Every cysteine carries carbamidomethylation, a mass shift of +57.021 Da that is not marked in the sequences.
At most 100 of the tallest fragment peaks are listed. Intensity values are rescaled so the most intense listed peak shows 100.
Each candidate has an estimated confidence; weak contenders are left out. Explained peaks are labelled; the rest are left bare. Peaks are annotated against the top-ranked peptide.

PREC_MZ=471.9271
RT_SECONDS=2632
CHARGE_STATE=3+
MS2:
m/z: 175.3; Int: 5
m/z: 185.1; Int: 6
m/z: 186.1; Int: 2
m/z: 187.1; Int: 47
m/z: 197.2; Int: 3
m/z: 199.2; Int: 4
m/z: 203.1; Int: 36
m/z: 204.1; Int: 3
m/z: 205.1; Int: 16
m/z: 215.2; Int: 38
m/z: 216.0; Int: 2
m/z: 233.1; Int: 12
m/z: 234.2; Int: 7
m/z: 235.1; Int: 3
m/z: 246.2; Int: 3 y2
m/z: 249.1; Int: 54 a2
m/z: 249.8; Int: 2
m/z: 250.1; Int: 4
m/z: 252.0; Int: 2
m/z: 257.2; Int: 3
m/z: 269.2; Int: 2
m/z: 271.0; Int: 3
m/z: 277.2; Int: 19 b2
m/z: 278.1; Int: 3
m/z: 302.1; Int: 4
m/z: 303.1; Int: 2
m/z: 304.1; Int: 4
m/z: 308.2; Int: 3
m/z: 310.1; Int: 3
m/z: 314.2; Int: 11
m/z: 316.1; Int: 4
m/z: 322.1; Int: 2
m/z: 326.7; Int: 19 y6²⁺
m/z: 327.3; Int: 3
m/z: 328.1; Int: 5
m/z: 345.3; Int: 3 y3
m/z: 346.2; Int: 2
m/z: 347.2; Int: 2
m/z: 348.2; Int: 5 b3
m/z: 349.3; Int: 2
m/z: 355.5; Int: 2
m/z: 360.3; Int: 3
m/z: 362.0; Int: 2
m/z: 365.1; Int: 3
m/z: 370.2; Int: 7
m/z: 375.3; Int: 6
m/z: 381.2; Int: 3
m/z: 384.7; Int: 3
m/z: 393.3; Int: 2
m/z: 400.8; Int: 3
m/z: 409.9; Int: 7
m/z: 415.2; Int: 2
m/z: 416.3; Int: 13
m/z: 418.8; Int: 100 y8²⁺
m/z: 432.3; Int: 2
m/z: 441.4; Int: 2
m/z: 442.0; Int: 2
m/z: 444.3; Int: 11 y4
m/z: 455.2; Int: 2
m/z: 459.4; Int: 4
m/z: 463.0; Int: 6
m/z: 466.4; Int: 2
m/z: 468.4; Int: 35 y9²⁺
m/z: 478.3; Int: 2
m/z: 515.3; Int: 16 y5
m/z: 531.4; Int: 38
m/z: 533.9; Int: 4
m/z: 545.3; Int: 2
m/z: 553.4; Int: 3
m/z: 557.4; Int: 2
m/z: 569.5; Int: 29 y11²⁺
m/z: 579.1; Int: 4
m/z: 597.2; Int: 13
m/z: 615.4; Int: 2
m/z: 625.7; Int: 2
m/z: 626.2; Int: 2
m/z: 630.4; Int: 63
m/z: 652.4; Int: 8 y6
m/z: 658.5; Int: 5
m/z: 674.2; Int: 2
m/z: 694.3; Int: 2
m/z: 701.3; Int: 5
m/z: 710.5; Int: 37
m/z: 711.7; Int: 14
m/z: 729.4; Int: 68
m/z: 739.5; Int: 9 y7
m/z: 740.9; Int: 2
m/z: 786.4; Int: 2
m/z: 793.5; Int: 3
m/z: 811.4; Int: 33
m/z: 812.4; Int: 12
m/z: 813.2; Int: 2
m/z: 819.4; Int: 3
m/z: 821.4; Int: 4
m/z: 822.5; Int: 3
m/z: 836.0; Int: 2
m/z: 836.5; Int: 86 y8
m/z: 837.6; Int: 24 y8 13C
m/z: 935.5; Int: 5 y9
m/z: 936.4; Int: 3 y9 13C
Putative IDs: {"YLAMVPSHAVVAR": 0.99}
Formula: C64H104N18O16S
Precursor error: -0.3 ppm
Intensity explained: 39%
Cleavages seen: 10 of 12
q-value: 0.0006
Organism: Bos taurus
Neutral mass: 1412.759 Da
Cleavage: one end was not made by the enzyme

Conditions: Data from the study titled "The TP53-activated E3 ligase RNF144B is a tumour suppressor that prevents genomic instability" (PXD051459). Sample: Mus musculus. The sample: material: oncogene-expressing (E1A, HRas G12V) mouse embryonic fibroblasts; genotype: Rnf144b knockdown (shRNA); medium: DMEM with 10% FBS. Proteins were digested with trypsin. Note that the data were acquired on Orbitrap Eclipse with HCD fragmentation. The fragment scans are low resolution (about ±0.5 m/z).